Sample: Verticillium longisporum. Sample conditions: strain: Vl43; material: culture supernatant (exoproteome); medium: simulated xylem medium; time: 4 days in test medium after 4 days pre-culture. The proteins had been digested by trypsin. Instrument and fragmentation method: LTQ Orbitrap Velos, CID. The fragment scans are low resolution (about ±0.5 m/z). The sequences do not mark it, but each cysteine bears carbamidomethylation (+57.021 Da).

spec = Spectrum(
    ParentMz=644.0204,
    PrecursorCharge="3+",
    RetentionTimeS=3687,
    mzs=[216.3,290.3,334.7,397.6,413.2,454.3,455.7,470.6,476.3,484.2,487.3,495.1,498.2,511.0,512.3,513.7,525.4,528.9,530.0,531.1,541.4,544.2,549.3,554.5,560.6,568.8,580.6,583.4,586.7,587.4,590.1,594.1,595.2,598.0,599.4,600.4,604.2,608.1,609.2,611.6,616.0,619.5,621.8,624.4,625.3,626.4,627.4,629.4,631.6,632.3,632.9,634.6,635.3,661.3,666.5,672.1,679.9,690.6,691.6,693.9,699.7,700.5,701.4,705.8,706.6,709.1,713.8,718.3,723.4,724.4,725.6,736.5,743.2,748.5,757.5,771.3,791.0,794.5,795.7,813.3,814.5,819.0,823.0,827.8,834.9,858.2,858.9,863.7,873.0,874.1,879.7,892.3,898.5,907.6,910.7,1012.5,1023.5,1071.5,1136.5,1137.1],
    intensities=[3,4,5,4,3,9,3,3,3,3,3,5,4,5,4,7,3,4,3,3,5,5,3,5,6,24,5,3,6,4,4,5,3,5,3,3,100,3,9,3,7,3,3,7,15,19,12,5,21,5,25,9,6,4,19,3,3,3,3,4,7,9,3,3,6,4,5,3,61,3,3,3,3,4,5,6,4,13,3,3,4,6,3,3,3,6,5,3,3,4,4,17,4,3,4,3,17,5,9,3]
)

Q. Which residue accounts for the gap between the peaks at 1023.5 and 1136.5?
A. The observed gap, 113.0, agrees with the residue mass of leucine or isoleucine (L/I), 113.1.

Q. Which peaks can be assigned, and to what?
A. 609.2 (y5) | 666.5 (y6) | 723.4 (y7) | 794.5 (y8) | 907.6 (y9) | 454.3 (y9²⁺) | 700.5 (b6) | 1023.5 (b9) | 1136.5 (b10) | 568.8 (b10²⁺) | 604.2 (b11²⁺) | 632.9 (b12²⁺) | 701.4 (b6 isotope) | 724.4 (y7 isotope) | 795.7 (y8 isotope)

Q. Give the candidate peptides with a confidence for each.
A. ITGEIWPLILAGGNSNFK
Confidence in the match: 0.99

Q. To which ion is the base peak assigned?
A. At m/z 604.2: b11²⁺, corresponding to the first 11 residues (ITGEIWPLILA), charge 2+.

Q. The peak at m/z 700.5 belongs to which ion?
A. The ion observed at m/z 700.5 is b6. It represents the first 6 residues (ITGEIW), charge 1+.

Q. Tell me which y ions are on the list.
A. y5, y6, y7, y8 and y9.

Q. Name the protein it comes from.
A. Rhamnogalacturonase A/B/Epimerase-like pectate lyase domain-containing protein (BN1708_007147, A0A0G4MRA7), residues 478 to 495 (not unique: other genes encoding it, 4).